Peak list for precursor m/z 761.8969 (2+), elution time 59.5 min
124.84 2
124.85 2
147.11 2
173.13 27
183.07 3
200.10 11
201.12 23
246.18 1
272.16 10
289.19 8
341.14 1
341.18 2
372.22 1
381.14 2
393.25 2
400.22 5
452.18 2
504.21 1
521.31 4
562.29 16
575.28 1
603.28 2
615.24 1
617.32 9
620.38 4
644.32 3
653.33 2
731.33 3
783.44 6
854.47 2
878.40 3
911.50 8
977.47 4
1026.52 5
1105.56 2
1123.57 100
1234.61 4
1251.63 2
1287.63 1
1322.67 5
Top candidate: SIAQPDGAYVQFVK
Posterior probability: 99%
Could also be: n/a
Bond coverage: 12 of 13
Residues the ladder does not order: S1-I2
Peak labels:
mz,ion
1123.57,y10
173.13,a2
201.12,b2
562.29,y10^2+
200.10,internal AQ
272.16,b3
617.32,y11-H2O^2+
911.50,y8
783.44,y6
1322.67,y12
400.22,b4
1026.52,y9
521.31,y4
1234.61,y11-NH3
620.38,y5
603.28,internal PDGAYV
393.25,y3
1105.56,y10-H2O
147.11,y1
653.33,y12-NH3^2+
1251.63,y11
854.47,y7
372.22,a4
504.21,internal PDGAY
246.18,y2
341.14,internal QPD

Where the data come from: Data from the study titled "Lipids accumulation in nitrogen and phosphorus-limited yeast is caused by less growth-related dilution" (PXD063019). Species in the dataset: Yarrowia lipolytica and Rhodotorula toruloides. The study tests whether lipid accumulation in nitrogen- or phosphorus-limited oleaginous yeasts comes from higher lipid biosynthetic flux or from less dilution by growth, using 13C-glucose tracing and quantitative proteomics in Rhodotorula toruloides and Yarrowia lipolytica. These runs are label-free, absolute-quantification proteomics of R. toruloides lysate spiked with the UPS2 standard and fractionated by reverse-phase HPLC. Sample details: strain: IFO0880; material: cells; method: label-free data-dependent acquisition, Orbitrap Fusion Lumos. Cleaved with trypsin. The data were collected using HCD fragmentation.